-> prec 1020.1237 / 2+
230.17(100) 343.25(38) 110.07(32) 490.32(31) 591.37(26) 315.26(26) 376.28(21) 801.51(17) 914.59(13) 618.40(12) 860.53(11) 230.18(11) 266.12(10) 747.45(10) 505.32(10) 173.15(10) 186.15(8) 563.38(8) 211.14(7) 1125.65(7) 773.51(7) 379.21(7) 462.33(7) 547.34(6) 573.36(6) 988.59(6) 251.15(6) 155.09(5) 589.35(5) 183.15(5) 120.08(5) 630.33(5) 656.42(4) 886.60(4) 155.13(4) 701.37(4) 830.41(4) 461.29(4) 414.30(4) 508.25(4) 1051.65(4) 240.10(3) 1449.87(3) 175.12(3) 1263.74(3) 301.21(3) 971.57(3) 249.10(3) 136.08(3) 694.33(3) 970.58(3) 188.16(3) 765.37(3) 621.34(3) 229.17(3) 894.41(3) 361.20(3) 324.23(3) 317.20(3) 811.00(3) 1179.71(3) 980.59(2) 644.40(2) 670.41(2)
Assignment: (+229.16)-IFTPLLHQIELEK(+229.16) (prob. 99%)
Calculated monoisotopic mass: 2038.2232 Da
Error: +4.7 ppm
Intensity explained: 80%
Protein: Glucose-6-phosphate 1-dehydrogenase (G6PD, P11413)
Position in protein: 464-476
Organism: Homo sapiens
Precursor neutral mass: 2038.233 Da
Residues the ladder does not order: P4-L5
Marked peaks:
230.17(100)[whole tag] 343.25(38)[b(1)] 110.07(32)[imm H] 490.32(31)[b(2)] 591.37(26)[b(3)] 315.26(26)[a(1)] 376.28(21)[y(1)] 801.51(17)[b(5)] 914.59(13)[b(6)] 618.40(12)[y(3)] 860.53(11)[y(5)] 230.18(11)[?] 266.12(10)[internal HQ] 747.45(10)[y(4)] 505.32(10)[y(2)] 173.15(10)[?] 186.15(8)[?] 563.38(8)[a(3)] 211.14(7)[internal PL] 1125.65(7)[y(7)] 773.51(7)[a(5)] 379.21(7)[internal LHQ] 462.33(7)[a(2)] 547.34(6)[?] 573.36(6)[b(3)-H2O] 988.59(6)[y(6)] 251.15(6)[internal LH] 155.09(5)[?] 589.35(5)[internal PLLHQ] 183.15(5)[internal PL-CO] 120.08(5)[imm F] 630.33(5)[?] 656.42(4)[?] 886.60(4)[a(6)] 155.13(4)[?] 701.37(4)[?] 830.41(4)[?] 461.29(4)[internal PLLH] 414.30(4)[?] 508.25(4)[internal HQIE] 1051.65(4)[b(7)] 240.10(3)[?] 1449.87(3)[?] 175.12(3)[?] 1263.74(3)[?] 301.21(3)[?] 971.57(3)[y(6)-NH3] 249.10(3)[?] 136.08(3)[?] 694.33(3)[?] 970.58(3)[y(6)-H2O] 188.16(3)[?] 765.37(3)[?] 621.34(3)[?] 229.17(3)[?] 894.41(3)[?] 361.20(3)[?] 324.23(3)[internal PLL] 317.20(3)[?] 811.00(3)[?] 1179.71(3)[b(8)] 980.59(2)[?] 644.40(2)[?] 670.41(2)[b(4)-H2O]

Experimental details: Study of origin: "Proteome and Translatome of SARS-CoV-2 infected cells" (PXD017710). The sample analysed here came from Homo sapiens. The protease used was trypsin. Tandem mass spectra were obtained on Q Exactive HF by means of HCD fragmentation.